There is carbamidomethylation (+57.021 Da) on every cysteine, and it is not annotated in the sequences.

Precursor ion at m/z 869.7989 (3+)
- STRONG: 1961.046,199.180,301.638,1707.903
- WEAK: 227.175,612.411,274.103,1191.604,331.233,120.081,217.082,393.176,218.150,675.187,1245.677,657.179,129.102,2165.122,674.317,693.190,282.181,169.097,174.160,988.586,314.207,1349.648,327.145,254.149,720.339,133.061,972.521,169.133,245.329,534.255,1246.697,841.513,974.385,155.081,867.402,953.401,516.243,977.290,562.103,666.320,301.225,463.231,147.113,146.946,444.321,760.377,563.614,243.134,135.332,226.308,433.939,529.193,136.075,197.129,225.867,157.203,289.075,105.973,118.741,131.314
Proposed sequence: LISEGFPGVPDHLDAAFTQPAIIAK
Probability: 99%
PTMs: none
Calculated mass: 2606.3744 Da
Precursor mass error: +0.2 ppm
Explained intensity: 65%
Bond coverage: 13 of 24
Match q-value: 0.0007
From protein: Matrix metalloproteinase-18-like (LOC108699276, A0A1L8FB35)
Residues: 456-480
Measured neutral mass: 2606.375 Da
Labelled peaks: y1 = 147.113; y2 = 218.150; y3 = 331.233; y4 = 444.321; y6 = 612.411; y8 = 841.513; y9 = 988.586; y12 = 1245.677; y16 = 1707.903; y19 = 1961.046; y21 = 2165.122; b2 = 227.175; b3 = 314.207; y1-H2O = 129.102; y19-NH3^2+ = 972.521; a2 = 199.180; int PG = 155.081; int PA = 169.097; int VP-CO = 169.133; int VP = 197.129; int SE = 217.082; int PGV = 254.149; int SEG = 274.103; int PAI = 282.181; int PDHL = 463.231; immonium F = 120.081

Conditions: Species: Xenopus laevis. Cleaved with trypsin. Spectrometer: Q Exactive HF-X. Multiply charged fragments may be listed at their singly charged m/z, since the data were charge-deconvoluted.